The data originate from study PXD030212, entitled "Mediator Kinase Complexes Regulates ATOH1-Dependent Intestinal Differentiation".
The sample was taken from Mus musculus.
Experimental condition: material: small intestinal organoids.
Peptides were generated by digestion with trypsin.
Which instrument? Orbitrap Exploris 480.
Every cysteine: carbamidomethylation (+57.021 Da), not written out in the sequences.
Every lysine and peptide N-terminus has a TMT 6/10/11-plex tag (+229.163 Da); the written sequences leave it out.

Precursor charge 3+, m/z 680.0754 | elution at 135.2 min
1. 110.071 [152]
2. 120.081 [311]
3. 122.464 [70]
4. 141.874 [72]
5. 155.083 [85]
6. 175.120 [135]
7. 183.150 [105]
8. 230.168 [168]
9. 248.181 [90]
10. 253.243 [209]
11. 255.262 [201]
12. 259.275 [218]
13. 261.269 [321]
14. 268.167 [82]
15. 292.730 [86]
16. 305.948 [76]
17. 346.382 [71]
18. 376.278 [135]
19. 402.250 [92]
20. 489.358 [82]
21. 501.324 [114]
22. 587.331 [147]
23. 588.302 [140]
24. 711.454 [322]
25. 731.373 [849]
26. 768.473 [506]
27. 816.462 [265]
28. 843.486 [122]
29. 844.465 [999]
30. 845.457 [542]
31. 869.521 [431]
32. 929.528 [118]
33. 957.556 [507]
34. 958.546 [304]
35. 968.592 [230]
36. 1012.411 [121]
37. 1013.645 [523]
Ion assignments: y1 = 175.120 | y3 = 402.250 | y4 = 501.324 | y6 = 711.454 | y7 = 768.473 | y8 = 869.521 | y9 = 968.592 | b3 = 587.331 | b5 = 731.373 | b6 = 844.465 | b7 = 957.556 | int GP = 155.083 | int GPL = 268.167
Matches: {"Q(deam)LDSGLLLVTGPLVINR": "95%"}
Chemical formula: C89[13C]4H161N22[15N]O27
Explained intensity: 50%
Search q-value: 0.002
Protein: Large ribosomal subunit protein eL6 (Rpl6, P47911)